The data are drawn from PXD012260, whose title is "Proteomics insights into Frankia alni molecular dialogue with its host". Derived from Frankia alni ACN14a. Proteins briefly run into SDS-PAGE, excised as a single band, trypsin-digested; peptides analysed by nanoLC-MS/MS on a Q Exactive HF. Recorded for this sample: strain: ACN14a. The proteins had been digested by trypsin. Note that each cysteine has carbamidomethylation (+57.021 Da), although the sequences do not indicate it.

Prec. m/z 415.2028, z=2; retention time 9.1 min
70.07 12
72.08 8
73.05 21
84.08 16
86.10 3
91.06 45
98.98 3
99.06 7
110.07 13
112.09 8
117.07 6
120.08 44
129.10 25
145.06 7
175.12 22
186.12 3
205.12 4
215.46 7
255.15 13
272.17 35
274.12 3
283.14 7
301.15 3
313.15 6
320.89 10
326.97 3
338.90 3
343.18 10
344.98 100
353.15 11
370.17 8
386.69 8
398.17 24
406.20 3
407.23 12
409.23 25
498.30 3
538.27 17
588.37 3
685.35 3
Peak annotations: 175.12: y(1) +R, 272.17: y(2) +P, 409.23: y(3) +H, 538.27: y(4) +E, 685.35: y(5) +F, 343.18: y(5)^2, 386.69: y(6)^2 +S, 145.06: b(2) +GS, 255.15: y(2)-NH3, 274.12: b(3)-H2O, 117.07: a(2), 406.20: precursor-H2O^2, 70.07: immonium P, 110.07: immonium H, 112.09: immonium R-NH3, 120.08: immonium F
Proposed peptide: GSFEHPR
Confidence: 99%
Mods: none
Chemical formula: C36H52N12O11
Calculated monoisotopic mass: 828.3879 Da
Matched intensity: 41%
Backbone bonds with an ion: 6 of 6
From protein: Protein kinase domain-containing protein (FRAAL6482, Q0RBS9)
Residues: 22-28
Species: Frankia alni
Stretches of unproven order: none